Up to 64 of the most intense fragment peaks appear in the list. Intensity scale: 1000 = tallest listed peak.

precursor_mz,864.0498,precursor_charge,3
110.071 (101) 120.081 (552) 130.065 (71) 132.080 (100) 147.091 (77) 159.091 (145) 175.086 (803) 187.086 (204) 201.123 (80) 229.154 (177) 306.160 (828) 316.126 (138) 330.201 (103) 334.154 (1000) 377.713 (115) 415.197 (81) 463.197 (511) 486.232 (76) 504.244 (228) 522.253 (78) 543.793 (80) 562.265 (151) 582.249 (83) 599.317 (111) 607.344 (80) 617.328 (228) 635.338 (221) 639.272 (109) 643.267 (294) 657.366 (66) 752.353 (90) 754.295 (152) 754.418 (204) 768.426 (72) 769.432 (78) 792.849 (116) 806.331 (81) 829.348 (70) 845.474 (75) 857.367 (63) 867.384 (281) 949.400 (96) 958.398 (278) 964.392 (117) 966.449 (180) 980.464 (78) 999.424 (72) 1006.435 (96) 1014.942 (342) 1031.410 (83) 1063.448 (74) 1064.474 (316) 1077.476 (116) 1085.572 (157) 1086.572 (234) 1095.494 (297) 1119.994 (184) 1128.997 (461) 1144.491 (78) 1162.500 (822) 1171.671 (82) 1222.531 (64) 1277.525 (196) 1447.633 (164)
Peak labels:
  643.267 y6
  806.331 y7 +Y
  964.392 y9 +GT
  1162.500 y11 +PT
  1277.525 y12 +D
  639.272 y12++
  1447.633 y14 +GI
  792.849 y15++ +H
  857.367 y16++ +E
  958.398 y18++ +SD
  1014.942 y19++ +I
  1064.474 y20++ +V
  334.154 b2 +FW
  463.197 b3 +E
  562.265 b4 +V
  1128.997 b20++
  1144.491 y11-H2O
  949.400 y18-H2O++
  1119.994 b20-H2O++
  306.160 a2
  201.123 IS internal
  415.197 WEV internal
  110.071 imm(H)
  120.081 imm(F)
  159.091 imm(W)
Peptide candidates:
  FWEVISDEHGIDPTGTYHGDSDL	very high, 99%
Mods: none | Elemental formula: C115H160N28O41 | Mass error: -0.8 ppm | Intensity explained: 56% | Neutral mass: 2589.128 Da | Stretches of unproven order: F1-W2, S6-D7, G10-I11, P13-T14, G15-T16, H18-D20, S21-L23

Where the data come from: The sample was sourced from Homo sapiens. Peptides were fragmented with HCD.